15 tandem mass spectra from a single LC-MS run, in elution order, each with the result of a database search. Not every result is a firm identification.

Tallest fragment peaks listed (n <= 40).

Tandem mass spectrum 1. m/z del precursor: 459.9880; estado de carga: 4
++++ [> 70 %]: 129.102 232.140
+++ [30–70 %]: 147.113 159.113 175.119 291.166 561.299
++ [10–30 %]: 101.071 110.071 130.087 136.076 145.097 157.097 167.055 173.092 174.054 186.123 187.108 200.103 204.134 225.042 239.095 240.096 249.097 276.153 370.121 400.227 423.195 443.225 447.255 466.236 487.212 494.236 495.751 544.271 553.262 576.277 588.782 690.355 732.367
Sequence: GVEHAPVGKDDAVNGVSGK isolated at M+1 - high, 99%
Order taken from the database: G1-V2, E3-H4, P6-V7, G8-D10, G15-V16
Peak annotations: 147.113: y1, 204.134: y2, 291.166: y3, 447.255: y5, 561.299: y6, 157.097: b2, 423.195: b4, 494.236: b5, 690.355: b7, 495.751: b10++, 553.262: b11++, 588.782: b12++, 130.087: y1-NH3, 186.123: y2-H2O, 187.108: y2-NH3, 544.271: y6-NH3, 129.102: a2, 110.071: immonium H

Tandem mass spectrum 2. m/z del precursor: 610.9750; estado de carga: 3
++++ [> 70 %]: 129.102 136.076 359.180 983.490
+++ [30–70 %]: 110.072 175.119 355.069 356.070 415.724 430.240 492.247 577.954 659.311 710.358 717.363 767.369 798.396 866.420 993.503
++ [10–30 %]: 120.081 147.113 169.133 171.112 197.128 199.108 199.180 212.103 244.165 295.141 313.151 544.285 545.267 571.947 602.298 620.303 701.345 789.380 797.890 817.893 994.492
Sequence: VPTNPTHTPNLNN[Deamidated]ASPR - medium, 70%; VPTNPTHTPNLN[Deamidated]NASPR - very low, 25%
Same sequence; the site is what is uncertain.
Peak annotations for the leading candidate: 175.119: y1, 430.240: y4, 545.267: y5, 659.311: y6, 983.490: y9, 492.247: y9++, 710.358: y13++, 767.369: y14++, 817.893: y15++, 866.420: y16++, 577.954: y16+++, 197.128: b2, 701.345: b13++, 602.298: y11-H2O++, 169.133: a2, 295.141: int PTN-H2O, 313.151: int PTN, 110.072: immonium H

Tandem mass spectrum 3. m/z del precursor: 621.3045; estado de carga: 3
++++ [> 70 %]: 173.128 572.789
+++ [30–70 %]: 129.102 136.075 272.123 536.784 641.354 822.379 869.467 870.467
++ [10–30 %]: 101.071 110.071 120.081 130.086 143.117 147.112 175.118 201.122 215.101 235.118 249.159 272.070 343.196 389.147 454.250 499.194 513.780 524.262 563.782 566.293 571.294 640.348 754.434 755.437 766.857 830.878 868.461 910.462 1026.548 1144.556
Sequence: SLQC[Carbamidomethyl]IDPHTKDYVER isolated at M+1 - high, 99%
Order taken from the database: S1-L2, C4-D6, T9-D11, Y12-E14
Peak annotations: 175.118: y1, 566.293: y4, 910.462: y7, 524.262: y8++, 1144.556: y9, 572.789: y9++, 766.857: y12++, 830.878: y13++, 201.122: b2, 563.782: y9-H2O++, 822.379: y13-NH3++, 173.128: a2, 235.118: int PH, 389.147: int C[Carbamidomethyl]ID, 101.071: immonium Q, 110.071: immonium H, 136.075: immonium Y

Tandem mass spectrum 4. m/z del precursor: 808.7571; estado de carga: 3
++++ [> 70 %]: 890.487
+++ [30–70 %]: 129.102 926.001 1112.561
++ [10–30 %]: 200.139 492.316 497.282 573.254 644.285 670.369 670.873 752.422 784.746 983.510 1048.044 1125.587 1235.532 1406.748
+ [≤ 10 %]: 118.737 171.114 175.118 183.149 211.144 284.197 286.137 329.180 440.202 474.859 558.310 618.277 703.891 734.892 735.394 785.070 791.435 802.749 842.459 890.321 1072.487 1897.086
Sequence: AKEEDAPTLEPVASSATGRPQIR isolated at M+1 - fairly high, 90%
Order taken from the database: A1-K2, P7-T8, P11-I22
Peak annotations: 175.118: y1, 670.369: y13++, 734.892: y14++, 791.435: y15++, 890.487: y17++, 926.001: y18++, 983.510: y19++, 1048.044: y20++, 1112.561: y21++, 200.139: b2, 329.180: b3, 573.254: b5, 644.285: b6, 802.749: prec-NH3+++, 171.114: int VA, 670.873: y13++ isotope, 735.394: y14++ isotope

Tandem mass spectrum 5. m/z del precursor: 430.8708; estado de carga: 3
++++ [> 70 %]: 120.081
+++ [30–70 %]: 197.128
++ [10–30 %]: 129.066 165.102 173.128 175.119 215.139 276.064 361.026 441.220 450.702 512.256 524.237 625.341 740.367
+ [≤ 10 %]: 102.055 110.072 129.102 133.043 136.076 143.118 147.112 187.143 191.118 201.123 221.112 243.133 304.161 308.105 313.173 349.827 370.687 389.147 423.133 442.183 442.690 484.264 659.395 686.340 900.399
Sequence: EIFC[Carbamidomethyl]DLAHER isolated at M+1 - high, 99%
Order taken from the database: E1-I2
Peak annotations: 175.119: y1, 304.161: y2, 441.220: y3, 221.112: y3++, 512.256: y4, 625.341: y5, 313.173: y5++, 740.367: y6, 370.687: y6++, 900.399: y7, 450.702: y7++, 524.237: y8++, 349.827: y8+++, 243.133: b2, 102.055: a1, 215.139: a2, 276.064: int C[Carbamidomethyl]D, 308.105: int FC[Carbamidomethyl], 389.147: int C[Carbamidomethyl]DL, 423.133: int FC[Carbamidomethyl]D, 110.072: immonium H, 120.081: immonium F, 133.043: immonium C(cam)

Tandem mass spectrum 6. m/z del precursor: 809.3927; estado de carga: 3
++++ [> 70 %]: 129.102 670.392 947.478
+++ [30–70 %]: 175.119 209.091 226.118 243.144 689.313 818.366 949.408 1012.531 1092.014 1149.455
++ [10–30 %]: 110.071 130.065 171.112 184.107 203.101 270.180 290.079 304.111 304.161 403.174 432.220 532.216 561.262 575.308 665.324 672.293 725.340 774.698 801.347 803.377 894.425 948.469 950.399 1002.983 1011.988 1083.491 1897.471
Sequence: NKC[Carbamidomethyl]EPYNGLEAHGDAVPVGIER isolated at M+1 - fairly high, 90%
Order taken from the database: N1-K2, P5-A11, G13-V16, P17-I20
Peak annotations: 175.119: y1, 304.161: y2, 670.392: y6, 1012.531: y10, 575.308: y11++, 947.478: y18++, 1011.988: y19++, 1092.014: y20++, 243.144: b2, 403.174: b3, 532.216: b4, 1002.983: y19-H2O++, 1083.491: y20-NH3++, 226.118: b2-NH3, 803.377: prec-NH3+++, 171.112: int GL, 270.180: int VGI, 290.079: int C[Carbamidomethyl]E, 110.071: immonium H

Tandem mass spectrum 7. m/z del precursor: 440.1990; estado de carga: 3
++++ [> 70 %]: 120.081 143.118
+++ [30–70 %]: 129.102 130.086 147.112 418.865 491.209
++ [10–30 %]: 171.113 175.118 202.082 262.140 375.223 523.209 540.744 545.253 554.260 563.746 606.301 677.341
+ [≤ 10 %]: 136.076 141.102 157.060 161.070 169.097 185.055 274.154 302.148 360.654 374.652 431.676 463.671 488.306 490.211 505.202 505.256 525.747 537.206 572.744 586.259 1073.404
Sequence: FGPM[Oxidation]VPEGGFVK plus a calcium ion in place of two protons (+37.947 Da), site not determined - very low, 35%
Peak annotations: 147.112: y1, 586.259: y11++, 302.148: b3, 1073.404: b10, 129.102: y1-H2O, 130.086: y1-NH3, 554.260: y11-CH4SO++, 274.154: a3, 418.865: prec-CH4SO+++, 120.081: immonium F

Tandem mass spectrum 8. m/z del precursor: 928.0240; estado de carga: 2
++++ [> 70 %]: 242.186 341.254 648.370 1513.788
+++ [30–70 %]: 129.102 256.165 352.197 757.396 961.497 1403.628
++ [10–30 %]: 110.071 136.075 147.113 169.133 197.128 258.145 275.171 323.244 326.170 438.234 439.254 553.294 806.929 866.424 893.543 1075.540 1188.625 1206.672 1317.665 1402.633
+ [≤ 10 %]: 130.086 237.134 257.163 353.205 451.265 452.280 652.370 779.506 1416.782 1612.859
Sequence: IKVPVELNPTDPLYQK isolated at M+1 - high, 99%
Order taken from the database: I1-K2, P4-V5, P9-D11
Peak annotations: 147.113: y1, 275.171: y2, 438.234: y3, 648.370: y5, 961.497: y8, 1075.540: y9, 1188.625: y10, 1317.665: y11, 1513.788: y13, 757.396: y13++, 1612.859: y14, 806.929: y14++, 242.186: b2, 341.254: b3, 779.506: b7, 893.543: b8, 1206.672: b11, 652.370: b12++, 129.102: y1-H2O, 130.086: y1-NH3, 258.145: y2-NH3, 323.244: b3-H2O, 169.133: int VP-CO, 197.128: int VP, 326.170: int PVE, 439.254: int PVEL, 553.294: int PVELN, 136.075: immonium Y

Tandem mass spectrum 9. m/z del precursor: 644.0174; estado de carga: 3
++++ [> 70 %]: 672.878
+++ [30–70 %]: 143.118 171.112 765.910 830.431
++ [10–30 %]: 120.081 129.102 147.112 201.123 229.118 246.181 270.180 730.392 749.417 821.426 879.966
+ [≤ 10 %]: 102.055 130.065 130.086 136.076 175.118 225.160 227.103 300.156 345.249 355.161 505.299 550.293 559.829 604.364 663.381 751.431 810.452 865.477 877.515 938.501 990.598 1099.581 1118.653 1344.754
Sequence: GLVEADPEGALKGFAEVVK isolated at M+1 - high, 99%
Order taken from the database: G1-L2, P7-E8, G9-A10, G13-E16
Peak annotations: 147.112: y1, 246.181: y2, 345.249: y3, 749.417: y7, 877.515: y8, 990.598: y9, 1118.653: y11, 559.829: y11++, 1344.754: y13, 672.878: y13++, 730.392: y14++, 765.910: y15++, 830.431: y16++, 879.966: y17++, 171.112: b2, 270.180: b3, 129.102: y1-H2O, 130.086: y1-NH3, 821.426: y16-H2O++, 143.118: a2, 201.123: int VE-CO, 227.103: int PE, 229.118: int VE, 300.156: int VEA, 355.161: int PEGA, 102.055: immonium E, 120.081: immonium F

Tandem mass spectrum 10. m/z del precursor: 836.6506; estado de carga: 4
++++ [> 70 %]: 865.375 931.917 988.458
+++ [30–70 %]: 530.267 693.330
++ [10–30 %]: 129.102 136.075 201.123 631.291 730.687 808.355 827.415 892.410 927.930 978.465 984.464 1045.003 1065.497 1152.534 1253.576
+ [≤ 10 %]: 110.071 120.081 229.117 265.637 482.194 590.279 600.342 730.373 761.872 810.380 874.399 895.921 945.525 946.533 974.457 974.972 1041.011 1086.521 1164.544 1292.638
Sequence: DTHQGVYAGLHLPNDEDLLTSSLGDYPSGNR isolated at M+2 - fairly high, 90%
Order taken from the database: D1-Q4, G5-H11, P13-E16, P27-R31
Peak annotations: 530.267: y5, 265.637: y5++, 693.330: y6, 808.355: y7, 865.375: y8, 978.465: y9, 1065.497: y10, 1152.534: y11, 1253.576: y12, 482.194: b4, 590.279: b11++, 1292.638: b12, 874.399: b16++, 931.917: b17++, 988.458: b18++, 1045.003: b19++, 730.687: b20+++, 1086.521: b20-H2O++, 201.123: int SL, 229.117: int DL, 110.071: immonium H, 136.075: immonium Y

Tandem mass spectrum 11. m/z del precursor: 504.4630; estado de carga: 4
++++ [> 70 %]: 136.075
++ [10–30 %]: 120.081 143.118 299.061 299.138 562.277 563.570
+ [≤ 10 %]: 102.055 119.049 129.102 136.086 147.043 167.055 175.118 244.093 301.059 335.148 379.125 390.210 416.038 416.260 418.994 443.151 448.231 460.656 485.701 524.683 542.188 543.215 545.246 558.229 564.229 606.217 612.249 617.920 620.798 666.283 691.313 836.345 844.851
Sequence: YYGGNEFVDQIENLC[Carbamidomethyl]R + a calcium ion in place of two protons (+37.947 Da) (site open) - fairly high, 90%
Peak annotations: 175.118: y1, 335.148: y2, 448.231: y3, 562.277: y4, 691.313: y5, 543.215: y8++, 666.283: y10++, 844.851: y14++, 545.246: y4-NH3, 836.345: y14-NH3++, 299.138: a2, 244.093: int NE, 102.055: immonium E, 120.081: immonium F, 136.075: immonium Y

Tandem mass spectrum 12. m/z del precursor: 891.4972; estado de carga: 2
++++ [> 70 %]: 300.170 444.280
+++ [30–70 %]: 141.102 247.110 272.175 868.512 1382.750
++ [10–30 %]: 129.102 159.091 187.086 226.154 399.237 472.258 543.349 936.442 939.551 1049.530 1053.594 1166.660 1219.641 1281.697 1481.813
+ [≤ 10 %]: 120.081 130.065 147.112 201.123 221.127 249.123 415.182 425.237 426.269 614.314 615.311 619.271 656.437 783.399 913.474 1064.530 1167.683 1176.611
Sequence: LWVTDLNAPDIVPSLK isolated at M+1 - high, 99%
Order taken from the database: L1-W2, P9-D10, P13-L15
Peak annotations: 147.112: y1, 444.280: y4, 543.349: y5, 656.437: y6, 868.512: y8, 939.551: y9, 1053.594: y10, 1281.697: y12, 1382.750: y13, 1481.813: y14, 300.170: b2, 399.237: b3, 615.311: b5, 913.474: b8, 129.102: y1-H2O, 426.269: y4-H2O, 272.175: a2, 201.123: int VT, 425.237: int PDIV, 159.091: immonium W

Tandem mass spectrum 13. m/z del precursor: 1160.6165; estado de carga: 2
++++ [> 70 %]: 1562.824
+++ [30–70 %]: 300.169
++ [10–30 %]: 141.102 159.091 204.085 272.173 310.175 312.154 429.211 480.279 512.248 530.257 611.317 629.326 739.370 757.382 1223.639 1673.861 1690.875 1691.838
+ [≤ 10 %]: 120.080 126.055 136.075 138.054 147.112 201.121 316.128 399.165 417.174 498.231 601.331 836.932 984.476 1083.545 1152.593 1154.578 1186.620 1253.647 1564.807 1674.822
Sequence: IWETVQPELATTEELVAVYK isolated at M+1 - high, 99%
Order taken from the database: I1-W2, P7-L9, A10-V16, A17-V18
Peak annotations: 147.112: y1, 310.175: y2, 480.279: y4, 1223.639: y11, 1562.824: y14, 1690.875: y15, 300.169: b2, 429.211: b3, 530.257: b4, 629.326: b5, 757.382: b6, 1673.861: y15-NH3, 836.932: y15-H2O++, 512.248: b4-H2O, 611.317: b5-H2O, 739.370: b6-H2O, 272.173: a2, 601.331: a5, 201.121: int TV, 316.128: int WE, 399.165: int WET-H2O, 417.174: int WET, 136.075: immonium Y, 159.091: immonium W

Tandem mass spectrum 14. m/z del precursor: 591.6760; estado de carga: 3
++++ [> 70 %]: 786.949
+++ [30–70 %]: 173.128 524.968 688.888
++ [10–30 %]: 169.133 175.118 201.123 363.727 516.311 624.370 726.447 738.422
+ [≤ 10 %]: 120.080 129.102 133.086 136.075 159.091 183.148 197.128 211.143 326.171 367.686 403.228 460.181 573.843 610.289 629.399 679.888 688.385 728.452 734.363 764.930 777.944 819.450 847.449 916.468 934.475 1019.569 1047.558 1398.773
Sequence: no confident match

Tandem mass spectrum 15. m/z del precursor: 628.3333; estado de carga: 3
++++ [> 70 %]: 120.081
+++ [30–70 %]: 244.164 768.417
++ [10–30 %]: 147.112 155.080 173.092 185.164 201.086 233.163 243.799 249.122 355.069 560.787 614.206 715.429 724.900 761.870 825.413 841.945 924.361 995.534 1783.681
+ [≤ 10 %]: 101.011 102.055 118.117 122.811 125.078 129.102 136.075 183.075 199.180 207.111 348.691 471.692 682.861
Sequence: EAFSGIDALIILTSAVPK + a calcium ion in place of two protons (+37.947 Da) (site open) - low, 40%
Peak annotations: 147.112: y1, 244.164: y2, 715.429: y7, 724.900: y14++, 768.417: y15++, 841.945: y16++, 201.086: b2, 129.102: y1-H2O, 183.075: b2-H2O, 924.361: b9-H2O, 102.055: a1, 173.092: a2, 120.081: immonium F

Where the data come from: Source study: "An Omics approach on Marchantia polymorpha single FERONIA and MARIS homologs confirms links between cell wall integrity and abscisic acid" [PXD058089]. The sample originates from Marchantia polymorpha. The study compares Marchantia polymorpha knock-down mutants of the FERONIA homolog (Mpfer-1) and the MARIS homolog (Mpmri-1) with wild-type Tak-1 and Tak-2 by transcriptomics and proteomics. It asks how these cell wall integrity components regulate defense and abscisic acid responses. Recorded for this sample: run type: fraction series; material: thallus with rhizoids; pooled conditions: Tak-1, Tak-2, Mpfer-1, Mpmri-1; extract: strong cation exchange fractionation; fraction: SCX fraction 8. Digested with trypsin. Fragmentation was carried out by HCD, with Q Exactive Plus as the instrument.